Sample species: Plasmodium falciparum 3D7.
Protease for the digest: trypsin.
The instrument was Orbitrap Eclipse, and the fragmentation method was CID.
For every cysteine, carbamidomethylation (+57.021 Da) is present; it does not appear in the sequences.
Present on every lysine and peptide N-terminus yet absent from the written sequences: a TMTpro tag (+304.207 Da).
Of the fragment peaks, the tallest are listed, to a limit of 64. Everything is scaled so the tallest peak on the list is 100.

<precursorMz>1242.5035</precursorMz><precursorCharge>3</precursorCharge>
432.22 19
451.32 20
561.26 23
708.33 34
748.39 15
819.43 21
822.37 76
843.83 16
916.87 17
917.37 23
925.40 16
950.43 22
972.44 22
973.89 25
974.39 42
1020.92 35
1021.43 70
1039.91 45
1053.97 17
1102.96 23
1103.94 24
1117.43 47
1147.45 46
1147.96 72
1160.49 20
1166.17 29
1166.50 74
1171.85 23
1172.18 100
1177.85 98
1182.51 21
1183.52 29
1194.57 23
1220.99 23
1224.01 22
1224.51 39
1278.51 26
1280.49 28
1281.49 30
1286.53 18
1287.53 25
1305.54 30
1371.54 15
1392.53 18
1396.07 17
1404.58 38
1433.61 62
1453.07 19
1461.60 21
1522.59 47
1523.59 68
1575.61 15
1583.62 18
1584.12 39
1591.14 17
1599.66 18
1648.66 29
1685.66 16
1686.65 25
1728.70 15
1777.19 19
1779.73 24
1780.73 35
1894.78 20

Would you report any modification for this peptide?
Yes (phosphorylation on S6 and phosphorylation on S20).

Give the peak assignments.
y3	432.22
y4	561.26
y5	708.33
b4	748.39
b5	819.43
y6	822.37
y14²⁺	916.87
y14²⁺ 13C	917.37
y8	950.43
y15²⁺	973.89
y15²⁺ 13C	974.39
y9	1117.43
y10-H3PO4	1182.51
y10-H3PO4 13C	1183.52
y10	1280.49
y10 13C	1281.49
b9	1286.53
b9 13C	1287.53
b10	1433.61
y12	1522.59
y12 13C	1523.59
y13	1685.66
y13 13C	1686.65
b13	1779.73
b13 13C	1780.73

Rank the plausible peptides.
#1 SQNNAS(+79.97)GENFSQMNFYNQYS(+79.97)GANFEQER [highly likely, 85%]
#2 SQNNAS(+79.97)GENFSQMNFYNQY(+79.97)SGANFEQER [less likely, 15%]
These differ only in where the modification sits.